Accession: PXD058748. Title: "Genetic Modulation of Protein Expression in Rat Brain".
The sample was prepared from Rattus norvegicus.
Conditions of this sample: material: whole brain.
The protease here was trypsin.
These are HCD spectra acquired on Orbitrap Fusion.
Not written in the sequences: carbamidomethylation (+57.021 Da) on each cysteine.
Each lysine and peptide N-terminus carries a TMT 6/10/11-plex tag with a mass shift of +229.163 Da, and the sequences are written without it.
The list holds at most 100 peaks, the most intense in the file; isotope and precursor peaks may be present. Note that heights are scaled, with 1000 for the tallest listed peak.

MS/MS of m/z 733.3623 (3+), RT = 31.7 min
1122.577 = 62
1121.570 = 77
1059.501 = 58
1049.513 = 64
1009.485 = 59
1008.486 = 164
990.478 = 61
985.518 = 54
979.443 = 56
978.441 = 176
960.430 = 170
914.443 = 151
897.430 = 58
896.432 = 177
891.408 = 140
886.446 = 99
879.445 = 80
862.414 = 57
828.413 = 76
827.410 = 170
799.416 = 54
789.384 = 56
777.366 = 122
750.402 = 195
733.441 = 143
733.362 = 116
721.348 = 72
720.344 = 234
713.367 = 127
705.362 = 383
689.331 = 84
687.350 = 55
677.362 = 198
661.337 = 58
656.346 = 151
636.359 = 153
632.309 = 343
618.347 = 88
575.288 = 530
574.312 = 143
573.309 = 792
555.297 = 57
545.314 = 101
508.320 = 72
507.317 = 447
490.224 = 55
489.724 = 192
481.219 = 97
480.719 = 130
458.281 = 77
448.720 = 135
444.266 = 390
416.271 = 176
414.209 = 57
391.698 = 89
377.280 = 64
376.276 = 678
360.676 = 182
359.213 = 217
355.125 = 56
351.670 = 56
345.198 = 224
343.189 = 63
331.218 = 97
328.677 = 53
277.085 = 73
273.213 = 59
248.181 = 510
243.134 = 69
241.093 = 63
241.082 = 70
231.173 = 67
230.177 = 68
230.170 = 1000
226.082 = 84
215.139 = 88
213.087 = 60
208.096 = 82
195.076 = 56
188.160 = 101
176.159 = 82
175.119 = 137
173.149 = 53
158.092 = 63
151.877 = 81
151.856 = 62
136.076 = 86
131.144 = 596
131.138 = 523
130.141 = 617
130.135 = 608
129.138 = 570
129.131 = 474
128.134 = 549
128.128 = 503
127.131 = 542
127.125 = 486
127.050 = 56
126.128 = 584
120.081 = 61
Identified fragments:
  376.276 y1 +K
  507.317 y2 +M
  636.359 y3 +E
  750.402 y4 +N
  879.445 y5 +E
  1008.486 y6 +E
  1121.570 y7 +I
  345.198 b1 +D
  444.266 b2 +V
  573.309 b3 +E
  720.344 b4 +M[+15.9949]
  777.366 b5 +G
  891.408 b6 +N
  978.441 b7 +S
  618.347 y3-H2O
  862.414 y5-NH3
  990.478 y6-H2O
  555.297 b3-H2O
  656.346 b4-CH4SO
  713.367 b5-CH4SO
  827.410 b6-CH4SO
  914.443 b7-CH4SO
  960.430 b7-H2O
  1059.501 b8-H2O
  416.271 a2
  545.314 a3
  733.362 prec^3
  230.170 intact tag
  126.128 reporter ion
  127.125 reporter ion
  127.131 reporter ion
  128.128 reporter ion
  128.134 reporter ion
  129.131 reporter ion
  129.138 reporter ion
  130.135 reporter ion
  130.141 reporter ion
  131.138 reporter ion
  131.144 reporter ion
  231.173 intact tag M+1
  377.280 y1 M+1
  508.320 y2 M+1
  574.312 b3 M+1
  721.348 b4 M+1
  828.413 b6-CH4SO M+1
  979.443 b7 M+1
  1009.485 y6 M+1
  1122.577 y7 M+1
Peptide candidates:
#1 DVEM[+15.9949]GNSVIEENEMK | 99%
Mods: oxidation on M4 | Molecular formula: C85[13C]8H154N20[15N]2O34S2 | Calculated mass: 2197.0648 Da | Error: +0.1 ppm | From protein: Excitatory amino acid transporter 1 (Slc1a3, P24942) | Residues: 506-520 | Taxon: Rattus norvegicus | Observed mass: 2197.065 Da | Order not fixed by the main ion series: none